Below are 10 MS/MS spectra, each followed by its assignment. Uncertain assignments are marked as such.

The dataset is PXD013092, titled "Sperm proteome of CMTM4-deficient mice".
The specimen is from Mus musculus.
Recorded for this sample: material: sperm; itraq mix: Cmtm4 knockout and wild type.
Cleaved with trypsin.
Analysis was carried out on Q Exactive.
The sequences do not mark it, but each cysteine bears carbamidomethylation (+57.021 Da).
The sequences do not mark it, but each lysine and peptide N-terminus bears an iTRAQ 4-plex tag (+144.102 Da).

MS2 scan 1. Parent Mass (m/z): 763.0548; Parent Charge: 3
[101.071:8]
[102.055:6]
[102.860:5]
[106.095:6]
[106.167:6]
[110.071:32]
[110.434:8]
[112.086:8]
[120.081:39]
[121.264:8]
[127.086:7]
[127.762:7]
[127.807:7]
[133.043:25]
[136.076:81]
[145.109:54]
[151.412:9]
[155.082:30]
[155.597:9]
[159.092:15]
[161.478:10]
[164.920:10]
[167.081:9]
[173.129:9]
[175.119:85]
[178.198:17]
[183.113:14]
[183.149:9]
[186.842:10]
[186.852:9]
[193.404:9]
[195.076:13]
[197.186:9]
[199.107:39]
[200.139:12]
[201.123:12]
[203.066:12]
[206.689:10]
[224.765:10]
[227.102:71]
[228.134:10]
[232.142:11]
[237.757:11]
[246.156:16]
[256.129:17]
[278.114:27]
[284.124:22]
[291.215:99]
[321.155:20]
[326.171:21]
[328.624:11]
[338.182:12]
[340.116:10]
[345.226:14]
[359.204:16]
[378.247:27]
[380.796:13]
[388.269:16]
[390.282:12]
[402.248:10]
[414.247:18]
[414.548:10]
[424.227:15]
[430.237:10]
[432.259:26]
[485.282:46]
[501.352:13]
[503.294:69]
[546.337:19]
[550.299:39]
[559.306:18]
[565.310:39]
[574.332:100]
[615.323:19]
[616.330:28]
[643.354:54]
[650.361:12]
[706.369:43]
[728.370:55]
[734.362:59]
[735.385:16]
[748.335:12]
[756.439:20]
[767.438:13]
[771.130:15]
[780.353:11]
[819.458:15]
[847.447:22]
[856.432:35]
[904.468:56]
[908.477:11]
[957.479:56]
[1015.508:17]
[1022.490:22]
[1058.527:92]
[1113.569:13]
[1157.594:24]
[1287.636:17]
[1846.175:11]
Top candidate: SLSAACLGPEVTTQYGGLYR
Estimated confidence: very strong
Precursor error: -0.5 ppm
Fragment ions: immonium Q 101.071; immonium E 102.055; immonium R-NH3 112.086; immonium C(cam) 133.043; immonium Y 136.076; intact tag 145.109; y1 175.119; int. GGL 228.134; b1 232.142; int. YGG 278.114; int. GPE 284.124; y2-NH3 321.155; int. PEV 326.171; y2 338.182; b2 345.226; b3-H2O 414.247; b3 432.259; b4-H2O 485.282; b4 503.294; a5 546.337; y5 565.310; b5 574.332; a6 706.369; y6 728.370; b6 734.362; b7 847.447; y7 856.432; b8 904.468; y8 957.479; y9 1058.527; y10 1157.594

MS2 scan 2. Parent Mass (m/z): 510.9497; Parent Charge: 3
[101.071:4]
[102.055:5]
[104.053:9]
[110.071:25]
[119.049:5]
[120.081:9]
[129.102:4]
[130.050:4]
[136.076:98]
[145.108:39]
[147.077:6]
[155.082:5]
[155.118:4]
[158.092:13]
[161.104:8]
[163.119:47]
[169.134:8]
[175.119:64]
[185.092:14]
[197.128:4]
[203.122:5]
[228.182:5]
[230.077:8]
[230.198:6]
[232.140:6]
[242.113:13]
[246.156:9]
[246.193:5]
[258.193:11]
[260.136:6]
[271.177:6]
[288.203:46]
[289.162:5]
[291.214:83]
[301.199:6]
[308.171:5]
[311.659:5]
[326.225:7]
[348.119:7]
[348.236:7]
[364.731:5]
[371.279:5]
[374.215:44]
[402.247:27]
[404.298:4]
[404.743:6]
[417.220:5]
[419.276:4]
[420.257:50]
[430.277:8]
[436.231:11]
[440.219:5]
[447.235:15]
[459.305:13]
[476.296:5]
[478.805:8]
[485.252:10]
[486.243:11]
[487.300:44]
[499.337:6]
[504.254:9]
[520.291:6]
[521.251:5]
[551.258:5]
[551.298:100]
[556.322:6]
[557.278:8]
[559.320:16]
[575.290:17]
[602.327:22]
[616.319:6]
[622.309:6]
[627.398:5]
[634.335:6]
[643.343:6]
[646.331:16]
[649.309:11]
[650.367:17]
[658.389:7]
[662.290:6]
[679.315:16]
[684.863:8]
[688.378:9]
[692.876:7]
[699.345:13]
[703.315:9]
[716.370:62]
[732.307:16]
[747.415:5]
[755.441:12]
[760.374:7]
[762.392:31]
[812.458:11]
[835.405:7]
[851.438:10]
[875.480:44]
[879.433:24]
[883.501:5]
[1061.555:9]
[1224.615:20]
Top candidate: GSAGSAAAGPVEAAIR isolated at M+2
Estimated confidence: very strong
Fragment ions: immonium E 102.055; intact tag 145.108; y1-NH3 158.092; y1 175.119; y2-NH3 271.177; y2 288.203; b2 289.162; b4 417.220; y4 430.277; b5-H2O 486.243; b5 504.254; b6-H2O 557.278; y5 559.320; b6 575.290; b7 646.331; y6 658.389; y7 755.441; y8 812.458; y9 883.501

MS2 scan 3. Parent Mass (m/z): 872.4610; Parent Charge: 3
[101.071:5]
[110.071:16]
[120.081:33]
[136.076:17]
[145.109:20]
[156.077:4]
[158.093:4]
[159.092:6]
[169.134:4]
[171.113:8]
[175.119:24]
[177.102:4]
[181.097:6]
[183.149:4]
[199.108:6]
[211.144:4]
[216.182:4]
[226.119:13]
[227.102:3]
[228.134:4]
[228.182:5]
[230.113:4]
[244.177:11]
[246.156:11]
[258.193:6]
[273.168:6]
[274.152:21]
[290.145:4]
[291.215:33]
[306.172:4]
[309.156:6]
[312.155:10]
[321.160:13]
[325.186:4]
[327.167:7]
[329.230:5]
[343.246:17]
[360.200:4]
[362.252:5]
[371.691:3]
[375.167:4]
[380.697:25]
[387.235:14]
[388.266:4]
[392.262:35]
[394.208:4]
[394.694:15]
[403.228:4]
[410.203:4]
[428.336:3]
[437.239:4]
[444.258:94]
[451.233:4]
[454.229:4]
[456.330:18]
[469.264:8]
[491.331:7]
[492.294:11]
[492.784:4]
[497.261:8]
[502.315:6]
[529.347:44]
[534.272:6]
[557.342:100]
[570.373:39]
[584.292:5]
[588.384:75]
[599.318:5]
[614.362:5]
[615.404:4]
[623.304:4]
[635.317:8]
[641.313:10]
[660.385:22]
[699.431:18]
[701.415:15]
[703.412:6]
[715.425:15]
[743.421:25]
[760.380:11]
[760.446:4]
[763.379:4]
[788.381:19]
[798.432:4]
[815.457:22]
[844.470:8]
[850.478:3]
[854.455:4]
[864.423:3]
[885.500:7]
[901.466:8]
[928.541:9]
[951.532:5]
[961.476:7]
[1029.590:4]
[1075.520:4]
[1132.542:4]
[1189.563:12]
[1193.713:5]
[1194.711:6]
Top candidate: VVLNMNLTPTQ[Deamidated]GSYTFDPVTK isolated at M+1
Estimated confidence: moderate
Other possibilities: VVLNMNLTPTQGSYTFDPVTK isolated at M+2 (very weak)
The extra dalton could be deamidation or an isotope peak.
Fragment ions under the best match: immonium F 120.081; immonium Y 136.076; intact tag 145.109; a1 216.182; b1 244.177; y1 291.215; int. DPV 312.155; b2 343.246; y2 392.262; a3 428.336; b3 456.330; y3 491.331; b4 570.373; y4 588.384; b5 701.415; y5 703.412; b6-NH3 798.432; b6 815.457; y6 850.478; b7 928.541; y7 951.532; b8 1029.590

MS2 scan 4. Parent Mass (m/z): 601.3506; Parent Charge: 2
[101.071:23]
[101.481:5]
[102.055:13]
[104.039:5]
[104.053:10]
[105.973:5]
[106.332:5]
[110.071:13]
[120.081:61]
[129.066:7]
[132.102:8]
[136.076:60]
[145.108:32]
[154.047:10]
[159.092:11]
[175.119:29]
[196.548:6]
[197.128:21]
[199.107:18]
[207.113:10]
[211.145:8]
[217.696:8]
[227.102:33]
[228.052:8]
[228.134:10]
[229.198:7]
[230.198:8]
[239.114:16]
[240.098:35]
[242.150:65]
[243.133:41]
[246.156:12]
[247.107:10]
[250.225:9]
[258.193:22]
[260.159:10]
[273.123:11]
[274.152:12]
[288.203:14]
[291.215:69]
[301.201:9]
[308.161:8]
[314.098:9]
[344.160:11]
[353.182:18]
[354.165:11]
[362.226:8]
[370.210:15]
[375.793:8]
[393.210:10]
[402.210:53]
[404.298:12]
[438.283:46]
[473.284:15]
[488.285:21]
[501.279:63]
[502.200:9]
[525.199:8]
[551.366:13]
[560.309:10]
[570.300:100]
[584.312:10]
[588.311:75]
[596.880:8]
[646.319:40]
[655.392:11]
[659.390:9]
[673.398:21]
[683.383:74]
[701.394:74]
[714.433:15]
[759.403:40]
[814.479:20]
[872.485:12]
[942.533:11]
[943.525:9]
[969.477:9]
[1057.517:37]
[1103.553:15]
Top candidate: EGAVSLLQQL
Estimated confidence: very strong
Precursor error: +2.5 ppm
Fragment ions: immonium Q 101.071; immonium E 102.055; y1 132.102; intact tag 145.108; int. GAV 228.134; y2-H2O 242.150; y2-NH3 243.133; a1 246.156; y2 260.159; b1 274.152; y3-H2O 370.210; b3 402.210; a4 473.284; b4 501.279; b5-H2O 570.300; b5 588.311; a6 673.398; b6-H2O 683.383; b6 701.394; b7 814.479; b8 942.533

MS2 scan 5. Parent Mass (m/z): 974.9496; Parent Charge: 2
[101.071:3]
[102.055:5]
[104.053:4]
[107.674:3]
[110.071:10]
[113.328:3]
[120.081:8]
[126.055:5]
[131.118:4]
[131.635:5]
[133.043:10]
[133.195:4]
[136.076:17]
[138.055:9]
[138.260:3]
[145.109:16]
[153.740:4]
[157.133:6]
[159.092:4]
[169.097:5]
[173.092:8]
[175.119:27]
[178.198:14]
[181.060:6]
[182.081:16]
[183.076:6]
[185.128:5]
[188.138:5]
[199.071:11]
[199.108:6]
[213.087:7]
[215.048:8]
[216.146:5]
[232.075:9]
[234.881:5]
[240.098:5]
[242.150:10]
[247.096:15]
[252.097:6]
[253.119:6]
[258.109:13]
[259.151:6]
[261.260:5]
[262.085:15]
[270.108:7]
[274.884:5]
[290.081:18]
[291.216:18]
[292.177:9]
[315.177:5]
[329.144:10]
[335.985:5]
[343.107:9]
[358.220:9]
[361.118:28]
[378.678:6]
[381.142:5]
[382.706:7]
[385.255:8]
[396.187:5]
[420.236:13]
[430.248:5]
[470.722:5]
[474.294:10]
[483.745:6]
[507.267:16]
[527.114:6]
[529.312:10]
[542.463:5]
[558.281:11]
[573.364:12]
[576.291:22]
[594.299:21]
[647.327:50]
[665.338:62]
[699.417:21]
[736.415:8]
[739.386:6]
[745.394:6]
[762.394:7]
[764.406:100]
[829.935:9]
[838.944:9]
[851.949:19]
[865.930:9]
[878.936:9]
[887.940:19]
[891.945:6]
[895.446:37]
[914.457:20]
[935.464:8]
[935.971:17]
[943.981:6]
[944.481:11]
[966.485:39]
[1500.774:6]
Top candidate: FQSSAVMALQEACEAY
Estimated confidence: very strong
Precursor error: +0.9 ppm
Fragment ions: immonium Q 101.071; immonium E 102.055; immonium M 104.053; immonium F 120.081; immonium C(cam) 133.043; immonium Y 136.076; intact tag 145.109; y1 182.081; y2 253.119; b1 292.177; int. QEA 329.144; int. EAC-H2O 343.107; int. EAC 361.118; b2 420.236; b3 507.267; b4-H2O 576.291; b4 594.299; b5-H2O 647.327; b5 665.338; a6 736.415; b6 764.406; b7 895.446; b8 966.485

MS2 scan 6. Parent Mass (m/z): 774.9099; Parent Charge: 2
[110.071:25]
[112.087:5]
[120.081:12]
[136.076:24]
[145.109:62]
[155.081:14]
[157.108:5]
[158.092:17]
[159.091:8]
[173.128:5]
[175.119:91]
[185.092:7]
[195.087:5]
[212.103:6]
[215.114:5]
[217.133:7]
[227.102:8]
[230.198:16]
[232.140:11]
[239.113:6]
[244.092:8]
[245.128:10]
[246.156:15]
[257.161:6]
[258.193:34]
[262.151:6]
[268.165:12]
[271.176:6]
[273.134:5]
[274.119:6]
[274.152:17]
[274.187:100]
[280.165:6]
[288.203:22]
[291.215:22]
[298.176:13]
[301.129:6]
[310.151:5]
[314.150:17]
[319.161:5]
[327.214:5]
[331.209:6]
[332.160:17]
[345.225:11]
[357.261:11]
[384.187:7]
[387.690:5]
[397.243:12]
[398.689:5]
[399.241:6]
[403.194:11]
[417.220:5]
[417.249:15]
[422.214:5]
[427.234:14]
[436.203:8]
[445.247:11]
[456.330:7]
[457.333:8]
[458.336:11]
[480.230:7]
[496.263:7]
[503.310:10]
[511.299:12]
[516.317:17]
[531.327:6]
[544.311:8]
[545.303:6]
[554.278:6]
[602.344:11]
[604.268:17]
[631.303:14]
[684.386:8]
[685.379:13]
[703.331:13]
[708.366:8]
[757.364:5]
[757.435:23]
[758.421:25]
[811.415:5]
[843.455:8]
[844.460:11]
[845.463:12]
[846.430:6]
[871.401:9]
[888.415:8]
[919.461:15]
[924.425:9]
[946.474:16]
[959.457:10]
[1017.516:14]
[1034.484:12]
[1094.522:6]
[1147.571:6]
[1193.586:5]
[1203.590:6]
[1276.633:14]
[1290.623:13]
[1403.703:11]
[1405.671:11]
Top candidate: LSWATHYVGDVR isolated at M+1
Estimated confidence: very strong
Fragment ions: immonium H 110.071; immonium R-NH3 112.087; immonium Y 136.076; intact tag 145.109; y1-H2O 157.108; y1-NH3 158.092; immonium W 159.091; y1 175.119; a1 230.198; y2-NH3 257.161; b1 258.193; y2 274.187; int. ATH 310.151; b2-H2O 327.214; b2 345.225; a3 503.310; y5 545.303; b4 602.344; b5-H2O 685.379; y6 708.366; y8 946.474; y9 1017.516; y10 1203.590; y11 1290.623

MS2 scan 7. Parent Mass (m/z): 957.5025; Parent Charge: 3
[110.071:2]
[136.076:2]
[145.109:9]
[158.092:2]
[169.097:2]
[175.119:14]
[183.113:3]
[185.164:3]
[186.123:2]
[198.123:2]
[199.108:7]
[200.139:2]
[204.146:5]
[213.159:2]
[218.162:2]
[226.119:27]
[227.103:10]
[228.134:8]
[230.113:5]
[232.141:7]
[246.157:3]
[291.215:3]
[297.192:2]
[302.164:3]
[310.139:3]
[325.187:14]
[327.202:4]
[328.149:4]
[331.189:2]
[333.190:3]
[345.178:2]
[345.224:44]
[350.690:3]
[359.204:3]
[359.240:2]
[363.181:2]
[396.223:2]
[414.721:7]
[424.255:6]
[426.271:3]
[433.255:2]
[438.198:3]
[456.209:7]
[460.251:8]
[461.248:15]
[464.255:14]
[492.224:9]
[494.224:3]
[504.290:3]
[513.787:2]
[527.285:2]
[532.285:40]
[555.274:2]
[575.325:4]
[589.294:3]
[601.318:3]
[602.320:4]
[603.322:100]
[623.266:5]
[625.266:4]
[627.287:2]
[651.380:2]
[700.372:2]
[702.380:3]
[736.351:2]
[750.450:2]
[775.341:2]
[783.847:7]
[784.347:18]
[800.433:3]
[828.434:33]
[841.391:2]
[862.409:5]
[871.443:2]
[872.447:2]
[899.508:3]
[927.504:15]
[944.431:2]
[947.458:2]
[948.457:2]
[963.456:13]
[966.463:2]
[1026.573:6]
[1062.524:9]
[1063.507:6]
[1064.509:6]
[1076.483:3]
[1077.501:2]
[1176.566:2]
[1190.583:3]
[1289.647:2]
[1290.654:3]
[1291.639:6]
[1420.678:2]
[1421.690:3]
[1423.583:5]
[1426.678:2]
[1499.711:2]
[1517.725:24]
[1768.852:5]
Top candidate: STQAAPQVVLNVPETQVTCLEN[Deamidated]GLR isolated at M+1
Estimated confidence: strong
Fragment ions: intact tag 145.109; y1-NH3 158.092; int. AP 169.097; y1 175.119; int. VL-CO 185.164; int. PQ-CO 198.123; int. PE-CO 199.108; int. QV-CO 200.139; a1 204.146; int. VL 213.159; int. PQ 226.119; int. PE 227.103; int. QV 228.134; int. TQ 230.113; b1 232.141; int. PET-H2O 310.139; int. PQV 325.187; int. QVV 327.202; int. PET 328.149; b2 333.190; y3 345.224; int. APQV 396.223; int. PQVV 424.255; int. VVLN 426.271; a3 433.255; int. PETQ 456.209; y4 460.251; b3 461.248; a4 504.290; b4 532.285; int. PETQV 555.274; a5 575.325; y5 589.294; b5 603.322; int. PQVVLN 651.380; b6 700.372; y6 702.380; a7 800.433; b7 828.434; y7 862.409; a8 899.508; b8 927.504; y8 963.456; b9 1026.573; y9 1062.524; y10 1190.583; y11 1291.639; y12 1420.678; y12 isotope 1421.690; y13-H2O 1499.711; y13 1517.725

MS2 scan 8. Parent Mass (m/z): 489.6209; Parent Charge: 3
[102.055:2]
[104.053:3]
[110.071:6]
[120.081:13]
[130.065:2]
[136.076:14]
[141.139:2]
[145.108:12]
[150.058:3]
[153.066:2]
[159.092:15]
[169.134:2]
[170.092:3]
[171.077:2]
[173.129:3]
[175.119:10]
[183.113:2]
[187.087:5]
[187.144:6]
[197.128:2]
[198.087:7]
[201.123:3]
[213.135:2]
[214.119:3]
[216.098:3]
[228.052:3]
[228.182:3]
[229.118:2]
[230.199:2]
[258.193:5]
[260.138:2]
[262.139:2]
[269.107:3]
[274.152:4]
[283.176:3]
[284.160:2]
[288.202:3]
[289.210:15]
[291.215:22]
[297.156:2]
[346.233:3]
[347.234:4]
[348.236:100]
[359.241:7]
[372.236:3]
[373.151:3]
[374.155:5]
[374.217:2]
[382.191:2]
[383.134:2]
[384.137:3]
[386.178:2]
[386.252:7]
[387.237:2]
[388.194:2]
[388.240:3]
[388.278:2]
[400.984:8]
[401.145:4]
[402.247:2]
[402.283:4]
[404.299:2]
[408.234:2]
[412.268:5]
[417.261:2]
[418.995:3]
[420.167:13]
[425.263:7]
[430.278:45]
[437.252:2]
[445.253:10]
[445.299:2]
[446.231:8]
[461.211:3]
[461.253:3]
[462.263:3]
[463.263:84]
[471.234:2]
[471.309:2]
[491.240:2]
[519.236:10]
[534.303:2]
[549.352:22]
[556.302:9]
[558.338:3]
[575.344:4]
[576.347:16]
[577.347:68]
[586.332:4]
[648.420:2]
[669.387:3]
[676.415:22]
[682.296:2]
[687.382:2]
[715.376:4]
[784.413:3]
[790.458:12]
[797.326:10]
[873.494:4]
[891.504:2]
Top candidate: LTAFVNTLN[Deamidated]GK
Estimated confidence: strong
Precursor error: +1.7 ppm
Fragment ions: immonium F 120.081; intact tag 145.108; int. NT-H2O 198.087; int. LN[Deamidated]-CO 201.123; int. VN 214.119; int. NT 216.098; int. LN[Deamidated] 229.118; a1 230.199; b1 258.193; y1 291.215; y2 348.236; b2 359.241; a3 402.283; b3-H2O 412.268; b3 430.278; y3-H2O 445.253; y3 463.263; a4 549.352; y4-H2O 558.338; y4 576.347; b4 577.347; a5 648.420; b5 676.415; b6 790.458; b7-H2O 873.494; b7 891.504

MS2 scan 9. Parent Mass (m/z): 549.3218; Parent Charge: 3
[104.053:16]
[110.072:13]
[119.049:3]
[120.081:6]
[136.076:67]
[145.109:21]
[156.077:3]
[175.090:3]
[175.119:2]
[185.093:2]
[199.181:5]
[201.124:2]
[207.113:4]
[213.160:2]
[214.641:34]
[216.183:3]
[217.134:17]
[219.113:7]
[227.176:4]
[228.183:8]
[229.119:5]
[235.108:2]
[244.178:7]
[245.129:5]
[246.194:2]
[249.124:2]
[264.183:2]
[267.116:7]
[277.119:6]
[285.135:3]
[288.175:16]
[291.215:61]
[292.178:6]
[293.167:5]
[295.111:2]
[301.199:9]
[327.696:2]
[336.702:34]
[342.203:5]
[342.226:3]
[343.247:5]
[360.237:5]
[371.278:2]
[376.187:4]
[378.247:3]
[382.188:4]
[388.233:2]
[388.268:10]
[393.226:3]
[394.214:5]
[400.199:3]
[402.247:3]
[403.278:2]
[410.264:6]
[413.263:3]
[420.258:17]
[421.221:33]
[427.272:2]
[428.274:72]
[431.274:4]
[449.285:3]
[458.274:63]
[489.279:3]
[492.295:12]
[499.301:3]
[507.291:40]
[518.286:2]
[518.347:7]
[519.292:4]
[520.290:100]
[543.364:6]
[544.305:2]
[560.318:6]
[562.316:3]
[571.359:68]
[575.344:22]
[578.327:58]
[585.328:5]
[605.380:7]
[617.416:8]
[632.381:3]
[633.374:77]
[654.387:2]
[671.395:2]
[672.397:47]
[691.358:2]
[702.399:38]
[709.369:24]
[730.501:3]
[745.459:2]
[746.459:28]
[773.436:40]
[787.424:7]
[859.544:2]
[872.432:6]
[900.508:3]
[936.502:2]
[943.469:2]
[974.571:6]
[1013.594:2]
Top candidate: FEVILIDPFHK
Estimated confidence: very strong
Precursor error: -2.9 ppm
Fragment ions: immonium H 110.072; immonium F 120.081; intact tag 145.109; int. IL-CO 199.181; int. EV-CO 201.124; int. VI 213.160; y2 2+ 214.641; int. PF-CO 217.134; int. IL 227.176; int. EV 229.119; int. PF 245.129; a1 264.183; int. FH 285.135; y3 2+ 288.175; y1 291.215; b1 292.178; y4 2+ 336.702; int. EVI 342.203; int. PFH 382.188; a2 393.226; y5 2+ 394.214; y2-H2O 410.264; b2 421.221; y2 428.274; a3 492.295; b3 520.290; y3 575.344; a4 605.380; b4 633.374; y4-H2O 654.387; y4 672.397; b5 746.459; y5 787.424; b6 859.544; y6 900.508; b7 974.571; y7 1013.594

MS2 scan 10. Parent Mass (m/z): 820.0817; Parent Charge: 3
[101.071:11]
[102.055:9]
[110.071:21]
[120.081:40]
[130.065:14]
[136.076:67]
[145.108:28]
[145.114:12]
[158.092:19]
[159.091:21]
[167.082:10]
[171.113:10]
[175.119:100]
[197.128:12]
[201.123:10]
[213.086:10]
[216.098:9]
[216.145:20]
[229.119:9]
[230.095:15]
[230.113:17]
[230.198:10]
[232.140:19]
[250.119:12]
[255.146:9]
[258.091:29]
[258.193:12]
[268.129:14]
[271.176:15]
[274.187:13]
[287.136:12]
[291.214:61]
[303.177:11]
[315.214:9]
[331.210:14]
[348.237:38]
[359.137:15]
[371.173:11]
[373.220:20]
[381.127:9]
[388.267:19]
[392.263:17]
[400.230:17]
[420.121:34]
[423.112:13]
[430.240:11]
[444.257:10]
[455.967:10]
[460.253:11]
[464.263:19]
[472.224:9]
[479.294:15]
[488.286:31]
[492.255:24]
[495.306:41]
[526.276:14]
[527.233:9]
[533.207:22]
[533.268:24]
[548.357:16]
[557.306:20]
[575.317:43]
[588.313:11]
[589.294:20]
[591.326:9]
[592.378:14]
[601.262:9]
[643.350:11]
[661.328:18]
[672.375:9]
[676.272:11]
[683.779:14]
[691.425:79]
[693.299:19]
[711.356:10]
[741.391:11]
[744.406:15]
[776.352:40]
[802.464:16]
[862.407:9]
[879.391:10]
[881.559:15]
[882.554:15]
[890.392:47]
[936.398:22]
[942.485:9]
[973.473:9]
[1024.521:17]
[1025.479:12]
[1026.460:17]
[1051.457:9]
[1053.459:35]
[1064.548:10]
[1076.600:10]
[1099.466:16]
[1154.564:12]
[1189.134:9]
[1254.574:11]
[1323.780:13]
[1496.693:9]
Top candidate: SVSDQDNYIPCTLEPVFGK isolated at M+1
Estimated confidence: very strong
Fragment ions: immonium Q 101.071; immonium E 102.055; immonium F 120.081; immonium Y 136.076; intact tag 145.108; b1 232.140; y1-NH3 274.187; y1 291.214; b2 331.210; y2 348.237; int. PCT 359.137; int. IPC 371.173; b3-H2O 400.230; int. IPCT 472.224; y3 495.306; b4 533.268; int. PCTLE 601.262; b5 661.328; y5 691.425; b6 776.352; y6-H2O 802.464; a7 862.407; b7 890.392; b8 1053.459